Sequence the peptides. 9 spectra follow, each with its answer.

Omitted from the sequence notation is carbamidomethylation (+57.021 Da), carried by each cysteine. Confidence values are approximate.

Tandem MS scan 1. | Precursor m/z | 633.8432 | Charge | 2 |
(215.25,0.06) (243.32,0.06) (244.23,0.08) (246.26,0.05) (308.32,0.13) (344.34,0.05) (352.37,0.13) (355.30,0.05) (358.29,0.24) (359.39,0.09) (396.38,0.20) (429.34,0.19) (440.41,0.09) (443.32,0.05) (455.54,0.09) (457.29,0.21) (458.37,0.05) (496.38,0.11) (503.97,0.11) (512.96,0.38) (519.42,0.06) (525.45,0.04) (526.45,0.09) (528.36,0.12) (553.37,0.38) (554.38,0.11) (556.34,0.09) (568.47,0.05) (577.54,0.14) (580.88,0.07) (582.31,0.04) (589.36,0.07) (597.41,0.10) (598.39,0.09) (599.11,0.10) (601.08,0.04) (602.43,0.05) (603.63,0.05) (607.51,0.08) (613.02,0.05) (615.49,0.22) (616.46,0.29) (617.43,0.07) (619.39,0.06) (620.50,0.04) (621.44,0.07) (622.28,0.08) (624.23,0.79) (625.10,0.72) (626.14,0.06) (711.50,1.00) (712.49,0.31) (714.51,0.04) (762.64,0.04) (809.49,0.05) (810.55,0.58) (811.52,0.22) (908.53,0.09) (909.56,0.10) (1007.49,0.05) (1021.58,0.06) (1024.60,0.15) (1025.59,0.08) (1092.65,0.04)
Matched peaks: 215.25 a2, 243.32 b2, 246.26 y2, 358.29 b3, 429.34 a4, 455.54 y9(2+), 457.29 b4, 458.37 b4 M+1, 496.38 y4, 503.97 y10-H2O(2+), 512.96 y10(2+), 528.36 a5, 553.37 y5, 554.38 y5 M+1, 556.34 b5, 577.54 y11(2+), 711.50 y7, 712.49 y7 M+1, 714.51 b7, 810.55 y8, 811.52 y8 M+1, 908.53 b9, 909.56 y9, 1007.49 y10-NH3, 1021.58 b10, 1024.60 y10, 1025.59 y10 M+1, 1092.65 b11
Rank 1: LEDVVSAGHLAR (prob. 0.99)
Error: -0.8 ppm
Neutral mass: 1265.672 Da
Order not shown by the fragments: S6-A7

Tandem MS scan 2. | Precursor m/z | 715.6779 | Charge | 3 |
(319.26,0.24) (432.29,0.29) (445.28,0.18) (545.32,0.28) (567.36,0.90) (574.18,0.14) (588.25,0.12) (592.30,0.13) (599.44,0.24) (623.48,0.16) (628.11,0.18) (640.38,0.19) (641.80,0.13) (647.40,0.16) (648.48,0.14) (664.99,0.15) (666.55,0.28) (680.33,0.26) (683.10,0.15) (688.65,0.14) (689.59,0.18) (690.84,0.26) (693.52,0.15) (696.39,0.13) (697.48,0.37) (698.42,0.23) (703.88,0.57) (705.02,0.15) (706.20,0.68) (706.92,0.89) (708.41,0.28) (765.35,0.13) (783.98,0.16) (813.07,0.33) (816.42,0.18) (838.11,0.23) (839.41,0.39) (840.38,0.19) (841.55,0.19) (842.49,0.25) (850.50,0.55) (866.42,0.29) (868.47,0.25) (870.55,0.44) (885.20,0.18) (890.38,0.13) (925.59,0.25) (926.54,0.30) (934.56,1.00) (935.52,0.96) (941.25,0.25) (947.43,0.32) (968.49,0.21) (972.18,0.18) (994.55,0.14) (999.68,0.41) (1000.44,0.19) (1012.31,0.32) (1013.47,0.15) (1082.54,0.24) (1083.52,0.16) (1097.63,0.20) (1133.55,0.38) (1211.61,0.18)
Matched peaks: 567.36 y10(2+), 592.30 y5-NH3, 640.38 b12(2+), 647.40 y11(2+), 690.84 y12(2+), 765.35 b7, 783.98 y14(2+), 850.50 b15(2+), 866.42 y7, 999.68 b18(2+), 1012.31 b9, 1013.47 b9 M+1, 1133.55 y10
Rank 1: QISSYGESCPGLEQYSIVK (prob. 0.90)
Error: +1.1 ppm
Neutral mass: 2144.012 Da
Order not shown by the fragments: Q1-Y5, G6-E7, P10-L12, E13-Y15, S16-V18

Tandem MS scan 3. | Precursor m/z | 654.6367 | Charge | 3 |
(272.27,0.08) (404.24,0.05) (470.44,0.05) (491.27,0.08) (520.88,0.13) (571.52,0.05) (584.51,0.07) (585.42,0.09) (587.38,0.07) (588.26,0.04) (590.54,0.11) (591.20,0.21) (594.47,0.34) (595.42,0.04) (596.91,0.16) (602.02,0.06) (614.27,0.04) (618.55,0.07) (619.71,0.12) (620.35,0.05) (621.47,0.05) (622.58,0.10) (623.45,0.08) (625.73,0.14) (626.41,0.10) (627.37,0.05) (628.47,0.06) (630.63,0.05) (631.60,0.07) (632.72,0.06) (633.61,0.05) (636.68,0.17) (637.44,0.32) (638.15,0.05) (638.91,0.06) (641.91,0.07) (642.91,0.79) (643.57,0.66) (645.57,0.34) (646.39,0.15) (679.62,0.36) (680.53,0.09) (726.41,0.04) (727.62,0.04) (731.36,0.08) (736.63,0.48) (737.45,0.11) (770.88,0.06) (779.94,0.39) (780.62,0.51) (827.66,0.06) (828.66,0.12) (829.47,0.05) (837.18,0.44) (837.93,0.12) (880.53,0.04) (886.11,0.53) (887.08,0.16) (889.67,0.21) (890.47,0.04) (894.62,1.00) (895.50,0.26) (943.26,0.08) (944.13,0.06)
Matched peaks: 404.24 b4, 491.27 b5, 520.88 y8(2+), 585.42 y9-H2O(2+), 594.47 y9(2+), 596.91 y15(3+), 625.73 y16(3+), 679.62 y11(2+), 736.63 y12(2+), 779.94 y13(2+), 837.18 y14(2+), 894.62 y15(2+) or b16(2+)
Rank 1: SSDNSNGLFTEEHQQLR (prob. 0.99)
Error: +0.4 ppm
From protein: Acyl-CoA dehydrogenase 6 (A0A8W8N0W7)
Organism: Magallana gigas
Neutral mass: 1960.888 Da
Order not shown by the fragments: G7-L8, T10-R17

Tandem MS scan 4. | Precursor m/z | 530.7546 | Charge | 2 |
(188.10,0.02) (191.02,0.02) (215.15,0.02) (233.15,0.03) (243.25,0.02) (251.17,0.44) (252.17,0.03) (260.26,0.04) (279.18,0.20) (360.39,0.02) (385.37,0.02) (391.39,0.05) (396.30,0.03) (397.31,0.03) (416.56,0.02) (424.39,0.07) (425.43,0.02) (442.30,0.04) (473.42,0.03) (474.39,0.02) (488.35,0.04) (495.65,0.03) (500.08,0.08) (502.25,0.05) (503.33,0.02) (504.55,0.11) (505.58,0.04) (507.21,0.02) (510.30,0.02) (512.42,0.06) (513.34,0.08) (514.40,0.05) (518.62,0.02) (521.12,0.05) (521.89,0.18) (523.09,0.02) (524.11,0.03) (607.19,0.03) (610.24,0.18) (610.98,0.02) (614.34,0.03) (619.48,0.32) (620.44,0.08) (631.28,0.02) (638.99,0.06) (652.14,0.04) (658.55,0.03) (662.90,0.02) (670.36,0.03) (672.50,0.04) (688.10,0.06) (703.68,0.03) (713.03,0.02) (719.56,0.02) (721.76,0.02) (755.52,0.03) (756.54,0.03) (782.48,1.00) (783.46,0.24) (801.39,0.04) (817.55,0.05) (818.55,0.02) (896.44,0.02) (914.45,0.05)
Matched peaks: 243.25 y2-NH3, 251.17 a2, 260.26 y2, 279.18 b2, 391.39 y3, 442.30 b3, 504.55 y4, 505.58 y4 M+1, 521.89 precursor-H2O(2+), 619.48 y5, 620.44 y5 M+1, 670.36 b5, 782.48 y6, 783.46 y6 M+1, 801.39 b6, 896.44 b7-H2O, 914.45 b7
Rank 1: DYYDLMLK (prob. 0.99)
Error: -0.0 ppm
Neutral mass: 1059.495 Da
Order not shown by the fragments: D1-Y2

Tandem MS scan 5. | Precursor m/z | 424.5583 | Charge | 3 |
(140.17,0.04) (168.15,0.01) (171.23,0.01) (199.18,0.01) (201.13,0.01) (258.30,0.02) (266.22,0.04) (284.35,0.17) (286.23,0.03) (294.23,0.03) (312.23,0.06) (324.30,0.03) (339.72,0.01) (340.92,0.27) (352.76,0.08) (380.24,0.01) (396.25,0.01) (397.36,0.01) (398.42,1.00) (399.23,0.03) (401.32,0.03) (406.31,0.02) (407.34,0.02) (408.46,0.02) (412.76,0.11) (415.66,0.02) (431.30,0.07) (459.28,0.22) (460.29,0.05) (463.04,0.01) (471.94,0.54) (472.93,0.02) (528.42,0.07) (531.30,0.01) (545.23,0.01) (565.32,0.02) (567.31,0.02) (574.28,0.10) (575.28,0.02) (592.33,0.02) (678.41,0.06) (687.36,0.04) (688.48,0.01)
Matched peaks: 284.35 y5(2+), 312.23 b3-H2O, 340.92 y6(2+), 352.76 y9(3+), 398.42 y7(2+), 459.28 b4-H2O, 460.29 b4-H2O M+1, 471.94 y8(2+), 528.42 y9(2+), 574.28 b5-H2O, 575.28 b5-H2O M+1, 592.33 b5, 687.36 b6-H2O, 688.48 b6-H2O M+1
Rank 1: ESLFDLPVHSK (prob. 0.99)
Error: -2.1 ppm
Neutral mass: 1270.653 Da
Order not shown by the fragments: E1-S2, P7-K11

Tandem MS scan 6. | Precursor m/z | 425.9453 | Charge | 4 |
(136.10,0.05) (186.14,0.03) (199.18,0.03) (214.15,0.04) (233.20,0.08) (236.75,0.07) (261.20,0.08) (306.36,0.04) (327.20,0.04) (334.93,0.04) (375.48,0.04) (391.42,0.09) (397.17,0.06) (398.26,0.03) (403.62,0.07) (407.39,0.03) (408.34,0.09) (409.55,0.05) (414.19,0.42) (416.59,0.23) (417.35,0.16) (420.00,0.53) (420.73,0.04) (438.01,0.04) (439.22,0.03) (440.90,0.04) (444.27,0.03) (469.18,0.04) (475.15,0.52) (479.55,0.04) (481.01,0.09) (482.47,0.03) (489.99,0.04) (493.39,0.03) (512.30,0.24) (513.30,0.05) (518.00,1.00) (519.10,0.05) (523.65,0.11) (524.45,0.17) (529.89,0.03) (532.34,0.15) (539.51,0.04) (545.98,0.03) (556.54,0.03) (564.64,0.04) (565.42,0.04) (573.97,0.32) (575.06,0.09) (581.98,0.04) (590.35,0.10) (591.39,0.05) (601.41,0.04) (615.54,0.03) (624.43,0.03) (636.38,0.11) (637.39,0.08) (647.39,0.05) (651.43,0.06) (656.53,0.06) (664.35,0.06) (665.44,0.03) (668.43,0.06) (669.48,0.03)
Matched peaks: 136.10 Y immonium, 261.20 b2, 481.01 y11(3+), 601.41 y5
Rank 1: MEEYDRLYETHSK (prob. 0.90)
Error: +0.5 ppm
Neutral mass: 1699.752 Da
Order not shown by the fragments: M1-E2, E3-Y8, E9-K13

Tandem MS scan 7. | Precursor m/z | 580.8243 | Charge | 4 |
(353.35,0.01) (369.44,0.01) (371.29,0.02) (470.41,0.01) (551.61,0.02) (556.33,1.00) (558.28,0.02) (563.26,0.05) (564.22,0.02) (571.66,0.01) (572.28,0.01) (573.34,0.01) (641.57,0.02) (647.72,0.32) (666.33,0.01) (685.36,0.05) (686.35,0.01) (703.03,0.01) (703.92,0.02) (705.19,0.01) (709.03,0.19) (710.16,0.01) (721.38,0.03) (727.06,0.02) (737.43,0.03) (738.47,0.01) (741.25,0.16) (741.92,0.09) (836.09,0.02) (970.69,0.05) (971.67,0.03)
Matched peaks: 647.72 y17(3+), 685.36 y18(3+), 709.03 y19(3+), 737.43 y6, 738.47 y6 M+1, 741.25 y20(3+), 970.69 y17(2+)
Rank 1: VPAIPTAFDKLTESIADYLKK (prob. 0.90)
Error: -1.9 ppm
From protein: Thioredoxin domain-containing protein (A0A8W8P7F8)
Organism: Magallana gigas
Neutral mass: 2319.268 Da
Order not shown by the fragments: P5-I15, A16-K21

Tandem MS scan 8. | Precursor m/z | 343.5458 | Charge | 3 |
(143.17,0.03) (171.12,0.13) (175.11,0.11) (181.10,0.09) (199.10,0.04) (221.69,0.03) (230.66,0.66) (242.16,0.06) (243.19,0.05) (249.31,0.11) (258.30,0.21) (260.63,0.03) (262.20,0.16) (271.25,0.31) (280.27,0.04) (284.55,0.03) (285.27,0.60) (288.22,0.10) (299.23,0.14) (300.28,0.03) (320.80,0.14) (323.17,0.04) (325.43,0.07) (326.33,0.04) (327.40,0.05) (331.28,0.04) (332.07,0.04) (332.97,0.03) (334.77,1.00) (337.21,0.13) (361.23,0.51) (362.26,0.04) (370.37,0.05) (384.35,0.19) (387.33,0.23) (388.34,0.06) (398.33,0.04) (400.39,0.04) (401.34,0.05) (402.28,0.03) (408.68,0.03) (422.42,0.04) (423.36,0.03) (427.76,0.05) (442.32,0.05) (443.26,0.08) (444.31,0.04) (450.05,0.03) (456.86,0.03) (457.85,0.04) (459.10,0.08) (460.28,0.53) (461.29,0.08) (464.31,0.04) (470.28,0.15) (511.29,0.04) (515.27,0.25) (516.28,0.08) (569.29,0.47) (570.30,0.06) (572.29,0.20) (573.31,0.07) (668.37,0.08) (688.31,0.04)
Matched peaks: 175.11 y1, 181.10 y3(2+), 230.66 y4(2+), 262.20 y2, 271.25 y5-H2O(2+), 280.27 y5(2+), 285.27 b5(2+), 334.77 b6(2+), 337.21 y6(2+), 361.23 y3, 362.26 y3 M+1, 384.35 b7(2+), 401.34 y7(2+), 427.76 b8(2+), 460.28 y4, 461.29 y4 M+1, 470.28 b4, 569.29 b5, 570.30 b5 M+1, 668.37 b6
Rank 1: AREIVVVSR (prob. 0.99)
Error: +1.7 ppm
Neutral mass: 1027.616 Da
Order not shown by the fragments: A1-R2

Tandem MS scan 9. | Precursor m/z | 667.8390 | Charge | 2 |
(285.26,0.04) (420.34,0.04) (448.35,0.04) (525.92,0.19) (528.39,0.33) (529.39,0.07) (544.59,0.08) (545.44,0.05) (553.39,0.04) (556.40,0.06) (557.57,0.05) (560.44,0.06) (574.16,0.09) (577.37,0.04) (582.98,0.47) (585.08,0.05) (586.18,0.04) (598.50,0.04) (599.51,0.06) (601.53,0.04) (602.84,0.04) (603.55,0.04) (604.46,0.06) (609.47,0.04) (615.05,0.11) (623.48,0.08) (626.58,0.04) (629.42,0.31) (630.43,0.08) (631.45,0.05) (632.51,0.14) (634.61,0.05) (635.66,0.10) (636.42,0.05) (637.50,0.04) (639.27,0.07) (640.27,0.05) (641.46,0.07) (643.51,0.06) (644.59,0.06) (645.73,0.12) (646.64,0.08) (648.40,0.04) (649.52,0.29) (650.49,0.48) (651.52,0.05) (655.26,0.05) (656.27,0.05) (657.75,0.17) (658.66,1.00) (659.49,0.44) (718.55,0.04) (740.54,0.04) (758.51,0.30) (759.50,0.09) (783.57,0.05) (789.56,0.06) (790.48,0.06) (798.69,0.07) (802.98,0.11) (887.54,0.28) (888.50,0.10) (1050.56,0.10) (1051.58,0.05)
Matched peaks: 420.34 a4, 448.35 b4, 525.92 y8(2+), 528.39 y4, 529.39 y4 M+1, 577.37 b5, 582.98 y9(2+), 629.42 y5, 630.43 y5 M+1, 658.66 precursor-H2O(2+), 740.54 y6-H2O, 758.51 y6, 759.50 y6 M+1, 887.54 y7, 888.50 y7 M+1, 1050.56 y8, 1051.58 y8 M+1
Rank 1: GLNYEETPQKR (prob. 0.99)
Error: +0.6 ppm
Neutral mass: 1333.663 Da
Order not shown by the fragments: G1-L2, P8-R11

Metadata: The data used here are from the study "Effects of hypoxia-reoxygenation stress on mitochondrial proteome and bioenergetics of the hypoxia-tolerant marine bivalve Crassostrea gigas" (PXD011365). The specimen is from Magallana gigas. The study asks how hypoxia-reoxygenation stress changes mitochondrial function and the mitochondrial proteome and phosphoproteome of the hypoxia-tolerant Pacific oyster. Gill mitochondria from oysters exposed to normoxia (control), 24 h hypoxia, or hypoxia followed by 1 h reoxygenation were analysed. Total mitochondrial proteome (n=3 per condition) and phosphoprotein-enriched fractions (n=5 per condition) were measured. Recorded for this sample: material: gill mitochondria; extract: phosphoprotein-enriched mitochondrial proteins. The peptides come from proteins digested with trypsin. Fragment m/z values are accurate only to about 0.5.